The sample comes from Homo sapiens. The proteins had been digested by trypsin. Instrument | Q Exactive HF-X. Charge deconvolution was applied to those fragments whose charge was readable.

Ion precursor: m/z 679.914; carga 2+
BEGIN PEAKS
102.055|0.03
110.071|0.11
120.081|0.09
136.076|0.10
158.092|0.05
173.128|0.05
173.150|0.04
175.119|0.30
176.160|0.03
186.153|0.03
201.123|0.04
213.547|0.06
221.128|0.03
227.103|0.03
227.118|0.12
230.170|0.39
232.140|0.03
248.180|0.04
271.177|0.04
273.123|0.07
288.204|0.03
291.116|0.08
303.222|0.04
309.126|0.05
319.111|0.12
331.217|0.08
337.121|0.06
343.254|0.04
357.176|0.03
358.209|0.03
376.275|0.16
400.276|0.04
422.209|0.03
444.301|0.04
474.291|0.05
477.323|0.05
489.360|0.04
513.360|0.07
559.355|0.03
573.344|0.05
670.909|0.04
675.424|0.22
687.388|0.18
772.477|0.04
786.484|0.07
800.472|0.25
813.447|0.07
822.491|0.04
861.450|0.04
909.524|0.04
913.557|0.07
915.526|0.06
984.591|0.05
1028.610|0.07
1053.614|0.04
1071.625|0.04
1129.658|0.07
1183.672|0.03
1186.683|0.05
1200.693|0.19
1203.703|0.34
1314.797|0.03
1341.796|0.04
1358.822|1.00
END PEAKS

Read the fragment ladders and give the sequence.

With a charge of 2+, the precursor at m/z 679.914 amounts to 1357.813 Da as a neutral molecule.

Reading the y ions from the C-terminus, with water plus a proton (19.018) as the start:
y1 175.119: +156.101 = R
y2 288.204: +113.085 = L/I
y ion 559.355: +271.151 = a gap, left open
y ion 786.484: +227.129 = a gap that could be A + R, or L/I + N, or Q + V
y ion 915.526: +129.042 = E
y ion 1028.610: +113.084 = L/I
From the last y ion to the intact peptide (MH+): 330.21 = T with the terminal +229.16

b series, N-terminal end first, starting from the mass of a proton (1.007):
b1 331.217: +330.210 = T with the terminal +229.16
b2 444.301: +113.084 = L/I
b3 573.344: +129.043 = E
b4 687.388: +114.044 = N
b5 800.472: +113.084 = L/I
b6 913.557: +113.085 = L/I
b7 984.591: +71.034 = A
b8 1071.625: +87.034 = S
Difference between MH+ less water and the last b ion: 269.19 = a gap that could be L/I + R

We match the spectrum to [TMT6plex]-TLENLLASIR, calculated mass 1357.813 Da. The masses do not tell L from I, so that choice is not read from the ladders.

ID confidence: 99%
Peak annotations:
- y1+, 175.119
- y2+, 288.204
- y5+, 559.355
- y7+, 786.484
- y8+, 915.526
- y9+, 1028.610
- b1+, 331.217
- b2+, 444.301
- b3+, 573.344
- b4+, 687.388
- b5+, 800.472
- b6+, 913.557
- b7+, 984.591
- b8+, 1071.625
- y1-NH3+, 158.092
- y2-NH3+, 271.177
- y3-NH3+, 358.209
- b8-H2O+, 1053.614
- a1+, 303.222
- a5+, 772.477
- prec-H2O++, 670.909
- prec+, 1358.822
- internal LEN, 357.176
- imm. E, 102.055
- whole tag, 230.170